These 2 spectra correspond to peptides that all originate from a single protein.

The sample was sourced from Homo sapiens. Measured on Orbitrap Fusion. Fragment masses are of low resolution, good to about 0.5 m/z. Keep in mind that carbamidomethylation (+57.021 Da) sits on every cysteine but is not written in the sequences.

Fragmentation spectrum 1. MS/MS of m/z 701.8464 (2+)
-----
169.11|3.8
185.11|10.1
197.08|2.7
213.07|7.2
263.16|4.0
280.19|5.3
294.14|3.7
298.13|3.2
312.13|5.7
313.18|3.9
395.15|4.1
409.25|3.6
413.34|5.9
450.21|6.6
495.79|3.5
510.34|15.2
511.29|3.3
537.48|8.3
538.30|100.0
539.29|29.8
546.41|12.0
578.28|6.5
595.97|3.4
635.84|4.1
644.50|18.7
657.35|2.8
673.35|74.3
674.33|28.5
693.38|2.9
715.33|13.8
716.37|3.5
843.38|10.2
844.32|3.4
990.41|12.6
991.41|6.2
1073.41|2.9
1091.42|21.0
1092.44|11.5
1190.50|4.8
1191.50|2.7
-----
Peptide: DPVTFQHQHQR[+10.0083], probability 0.99
Peaks accounted for: 185.11 = y1 or a2, 213.07 = b2, 294.14 = b3-H2O, 312.13 = b3, 313.18 = y2, 395.15 = b4-H2O, 450.21 = y3, 495.79 = y7^2, 546.41 = y8^2, 578.28 = y4, 595.97 = y9^2, 644.50 = y10^2, 715.33 = y5, 716.37 = y5 iso1, 843.38 = y6, 844.32 = y6 iso1, 990.41 = y7, 991.41 = y7 iso1, 1091.42 = y8, 1092.44 = y8 iso1

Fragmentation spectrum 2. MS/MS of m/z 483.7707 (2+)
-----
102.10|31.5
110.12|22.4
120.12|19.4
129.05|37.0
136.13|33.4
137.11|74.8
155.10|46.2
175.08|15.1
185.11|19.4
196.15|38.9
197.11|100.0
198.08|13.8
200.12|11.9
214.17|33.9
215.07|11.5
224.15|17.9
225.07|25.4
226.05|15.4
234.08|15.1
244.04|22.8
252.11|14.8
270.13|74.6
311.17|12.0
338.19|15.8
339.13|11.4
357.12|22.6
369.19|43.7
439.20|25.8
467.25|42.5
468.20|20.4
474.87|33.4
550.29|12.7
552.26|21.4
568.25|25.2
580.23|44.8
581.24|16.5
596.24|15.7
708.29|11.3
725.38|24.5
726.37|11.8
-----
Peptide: QIENIVDK[+8.0142], probability 0.99
Peaks accounted for: 137.11 = y1-H2O, 155.10 = y1, 214.17 = a2, 224.15 = b2-H2O, 225.07 = b2-NH3, 252.11 = y2-H2O, 270.13 = y2, 369.19 = y3, 467.25 = b4-H2O, 474.87 = p-H2O^2, 580.23 = b5-H2O, 596.24 = y5, 708.29 = y6-NH3, 725.38 = y6, 726.37 = y6 iso1

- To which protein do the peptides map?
  Large subunit GTPase 1 homolog (LSG1, Q9H089).

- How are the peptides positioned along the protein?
  DPVTFQHQHQR (554-564), QIENIVDK (587-594).

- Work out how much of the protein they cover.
  The sequence coverage is 19 of 658 residues, equal to 3%.